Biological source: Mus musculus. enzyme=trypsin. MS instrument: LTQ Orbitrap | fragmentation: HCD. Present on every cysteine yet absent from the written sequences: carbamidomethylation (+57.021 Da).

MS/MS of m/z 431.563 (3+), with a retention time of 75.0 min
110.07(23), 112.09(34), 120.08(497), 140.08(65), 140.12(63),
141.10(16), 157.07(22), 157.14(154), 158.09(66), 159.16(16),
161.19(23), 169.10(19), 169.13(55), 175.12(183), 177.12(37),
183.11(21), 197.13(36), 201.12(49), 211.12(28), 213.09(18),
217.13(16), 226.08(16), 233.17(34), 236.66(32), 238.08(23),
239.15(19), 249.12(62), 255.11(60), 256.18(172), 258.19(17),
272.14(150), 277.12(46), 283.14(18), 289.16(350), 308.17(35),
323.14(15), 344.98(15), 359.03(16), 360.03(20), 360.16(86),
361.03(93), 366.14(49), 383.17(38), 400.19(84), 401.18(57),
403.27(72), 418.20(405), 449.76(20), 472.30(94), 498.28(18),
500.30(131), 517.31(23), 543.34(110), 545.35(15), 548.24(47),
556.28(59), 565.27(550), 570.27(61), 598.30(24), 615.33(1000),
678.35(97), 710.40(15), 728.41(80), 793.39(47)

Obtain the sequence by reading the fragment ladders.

The precursor sits at m/z 431.563 with charge 3+, so the neutral mass is 1291.667 Da.

Reading the y ions from the C-terminus, with water plus a proton (19.018) as the start:
y1 175.12: +156.10 = R
y2 289.16: +114.04 = N
y3 418.20: +129.04 = E
y4 565.27: +147.07 = F
y5 678.35: +113.08 = L/I
y6 793.39: +115.04 = D
What is left from the last y ion to MH+: 499.28 = unidentified residues

b ladder from the N-terminus, baseline proton = 1.007:
b2 256.18: +255.17 = a gap that could be R + V
b4 500.30: +244.12 = a gap that could be F + P, or L/I + M
b5 615.33: +115.03 = D
b6 728.41: +113.08 = L/I

From these steps alone: [255.17 Da][244.12 Da]DLFENR. I and L are not distinguished.

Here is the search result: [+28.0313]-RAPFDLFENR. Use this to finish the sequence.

255.17: [+28.0313]-RA, 255.170 by calculation
244.12: PF, 244.121 by calculation
The peptide's calculated mass is 1291.667 Da.

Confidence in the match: 90%
Ion assignments:
mz,ion
615.33,b5+
565.27,y4+
120.08,b2-NH3++
418.20,y3+
289.16,y2+
175.12,y1+
256.18,b2+
157.14,a1+
272.14,y2-NH3+
500.30,b4+
678.35,y5+
472.30,a4+
360.16,internal-PFD
400.19,y3-H2O+
728.41,b6+
158.09,y1-NH3+
249.12,internal-FE-CO
401.18,y3-NH3+
793.39,y6+
548.24,y4-NH3+
277.12,internal-FE
177.12,b3++
308.17,b5++
112.09,imm(R-NH3)
598.30,b5-NH3+
169.10,internal-AP
239.15,b2-NH3+
283.14,y4++
141.10,internal-AP-CO
710.40,b6-H2O+